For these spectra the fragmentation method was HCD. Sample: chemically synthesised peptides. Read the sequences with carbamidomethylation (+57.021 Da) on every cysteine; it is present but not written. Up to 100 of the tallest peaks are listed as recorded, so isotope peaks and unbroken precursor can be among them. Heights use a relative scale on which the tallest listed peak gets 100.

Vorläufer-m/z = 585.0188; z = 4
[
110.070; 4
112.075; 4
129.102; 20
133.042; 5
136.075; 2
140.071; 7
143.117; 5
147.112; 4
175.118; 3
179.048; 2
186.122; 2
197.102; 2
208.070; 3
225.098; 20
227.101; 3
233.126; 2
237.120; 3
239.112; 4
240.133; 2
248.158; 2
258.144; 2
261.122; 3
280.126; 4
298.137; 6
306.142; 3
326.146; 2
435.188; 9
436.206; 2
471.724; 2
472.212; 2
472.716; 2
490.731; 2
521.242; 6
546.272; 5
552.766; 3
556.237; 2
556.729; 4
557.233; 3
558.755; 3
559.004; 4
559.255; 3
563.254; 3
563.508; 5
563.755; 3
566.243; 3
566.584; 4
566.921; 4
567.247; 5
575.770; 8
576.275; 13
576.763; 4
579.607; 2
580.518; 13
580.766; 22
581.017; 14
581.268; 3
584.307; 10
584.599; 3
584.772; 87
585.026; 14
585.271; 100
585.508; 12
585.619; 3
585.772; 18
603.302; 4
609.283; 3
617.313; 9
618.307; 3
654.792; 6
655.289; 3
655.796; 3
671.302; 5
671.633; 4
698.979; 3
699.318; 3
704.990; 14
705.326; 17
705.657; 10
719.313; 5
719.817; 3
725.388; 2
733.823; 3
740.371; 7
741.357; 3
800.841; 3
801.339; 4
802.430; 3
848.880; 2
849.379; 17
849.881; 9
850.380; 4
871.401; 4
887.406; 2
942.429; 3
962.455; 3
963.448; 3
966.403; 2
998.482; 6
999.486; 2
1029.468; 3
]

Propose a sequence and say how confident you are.
SHTGEKPYECSVCGKAFSHR, probability 99%

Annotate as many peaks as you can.
110.070 imm(H), 133.042 imm(C(cam)), 136.075 imm(Y), 175.118 y1, 197.102 a2, 225.098 b2, 306.142 int AFS, 326.146 b3, 546.272 y4, 563.254 y19++++, 563.508 y19++++ M+1, 563.755 y19++++ M+2, 566.584 y14+++, 566.921 y14+++ M+1, 580.518 prec-H2O++++, 580.766 prec-NH3++++, 581.017 prec-NH3++++ M+1, 581.268 prec-NH3++++ M+2, 609.283 y15+++, 617.313 y5, 654.792 y11++, 655.289 y11++ M+1, 655.796 y11++ M+2, 671.302 y17+++, 671.633 y17+++ M+1, 704.990 y18+++, 705.326 y18+++ M+1, 705.657 y18+++ M+2, 719.313 y12++, 719.817 y12++ M+1, 800.841 y13++, 801.339 y13++ M+1, 802.430 y7, 849.379 y14++, 849.881 y14++ M+1, 850.380 y14++ M+2, 962.455 y8, 1029.468 b9